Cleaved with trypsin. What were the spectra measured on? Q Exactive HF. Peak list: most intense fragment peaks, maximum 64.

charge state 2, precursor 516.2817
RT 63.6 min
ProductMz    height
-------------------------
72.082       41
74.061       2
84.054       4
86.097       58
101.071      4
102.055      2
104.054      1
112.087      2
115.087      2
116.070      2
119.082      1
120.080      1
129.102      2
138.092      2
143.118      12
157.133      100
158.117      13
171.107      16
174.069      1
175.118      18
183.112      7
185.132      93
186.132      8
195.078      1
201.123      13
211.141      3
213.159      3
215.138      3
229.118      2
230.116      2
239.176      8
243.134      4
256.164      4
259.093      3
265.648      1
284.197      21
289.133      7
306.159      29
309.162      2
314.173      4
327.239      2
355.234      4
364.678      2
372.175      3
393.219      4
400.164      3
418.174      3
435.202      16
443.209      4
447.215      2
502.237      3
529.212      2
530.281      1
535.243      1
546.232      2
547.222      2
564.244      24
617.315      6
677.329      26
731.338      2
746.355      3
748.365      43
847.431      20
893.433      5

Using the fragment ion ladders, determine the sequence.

From precursor m/z 516.2817 and charge 2+, the neutral mass comes to 1030.549 Da.

y ladder, read from the C-terminal end, beginning with water plus a proton (19.018):
y1 175.118: +156.100 = R
y2 306.159: +131.041 = M
y3 435.202: +129.043 = E
y4 564.244: +129.042 = E
y5 677.329: +113.085 = L/I
y6 748.365: +71.036 = A
y7 847.431: +99.066 = V
From the last y ion to the intact peptide (MH+): 184.13 = a gap consistent with A + L/I

b ions, from the N-terminus, starting at a proton (1.007):
b ion 284.197: +283.190 = a gap that this step does not resolve
b ion 355.234: +71.037 = A

The steps fix [184.13]VALEEMR, where a mass stands for residues that they leave open. Mass does not tell L from I, so L stands for either.

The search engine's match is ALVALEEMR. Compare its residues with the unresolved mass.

184.13: AL, 184.121 by calculation
Peptide mass: 1030.548 Da (calculated).

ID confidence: 0.99
Peak assignments: 157.13: a2, 86.10: immonium L/I, 748.37: y6, 72.08: immonium V, 306.16: y2, 677.33: y5, 564.24: y4, 284.20: b3, 847.43: y7, 175.12: y1, 435.20: y3, 289.13: y2-NH3, 355.23: b4, 243.13: int(LE), 314.17: int(ALE), 372.18: int(LEE), 418.17: y3-NH3, 213.16: int(LV), 259.09: int(EE), 215.14: int(LE-CO), 547.22: y4-NH3, 546.23: y4-H2O, 731.34: y6-NH3, 102.06: immonium E, 112.09: immonium R-NH3, 327.24: a4, 104.05: immonium M